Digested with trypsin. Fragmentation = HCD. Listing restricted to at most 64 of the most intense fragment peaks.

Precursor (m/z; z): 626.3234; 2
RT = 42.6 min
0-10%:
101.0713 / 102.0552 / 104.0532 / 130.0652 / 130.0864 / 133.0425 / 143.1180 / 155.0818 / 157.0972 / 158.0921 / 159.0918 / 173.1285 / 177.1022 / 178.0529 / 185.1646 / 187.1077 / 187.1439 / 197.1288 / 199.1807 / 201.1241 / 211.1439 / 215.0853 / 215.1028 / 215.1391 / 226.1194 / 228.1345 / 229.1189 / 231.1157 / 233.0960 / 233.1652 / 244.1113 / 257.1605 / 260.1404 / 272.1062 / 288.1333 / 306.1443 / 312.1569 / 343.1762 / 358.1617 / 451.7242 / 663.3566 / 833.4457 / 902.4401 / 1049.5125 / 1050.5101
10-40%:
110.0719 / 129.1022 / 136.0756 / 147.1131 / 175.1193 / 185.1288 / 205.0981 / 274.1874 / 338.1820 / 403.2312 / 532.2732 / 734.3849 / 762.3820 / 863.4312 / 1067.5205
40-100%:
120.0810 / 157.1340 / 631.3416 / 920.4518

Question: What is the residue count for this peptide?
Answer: 11 residues in total.

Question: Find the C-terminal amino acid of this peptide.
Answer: The residue is arginine (R).

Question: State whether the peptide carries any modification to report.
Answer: No reportable modification.

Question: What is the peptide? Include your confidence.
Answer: ALFGTMVEEVR, 99%

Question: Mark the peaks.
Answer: immonium E (102.0552) | immonium M (104.0532) | immonium F (120.0810) | a2 (157.1340) | y1-17 (158.0921) | y1 (175.1193) | internal-FG-28 (177.1022) | b2 (185.1288) | internal-VE-28 (201.1241) | internal-FG (205.0981) | internal-TM-18 (215.0853) | internal-VE (229.1189) | internal-MV (231.1157) | internal-TM (233.0960) | y2-17 (257.1605) | y2 (274.1874) | internal-FGT-18 (288.1333) | internal-FGT (306.1443) | internal-VEE (358.1617) | y3 (403.2312) | y8-18(2+) (451.7242) | y4 (532.2732) | y5 (631.3416) | y6 (762.3820) | y7 (863.4312) | y8-18 (902.4401) | y8 (920.4518) | y9-18 (1049.5125) | y9-18 13C (1050.5101) | y9 (1067.5205)

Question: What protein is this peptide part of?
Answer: Membrane metallo-endopeptidase-like 1 (MMEL1, Q495T6), residues 425 to 435.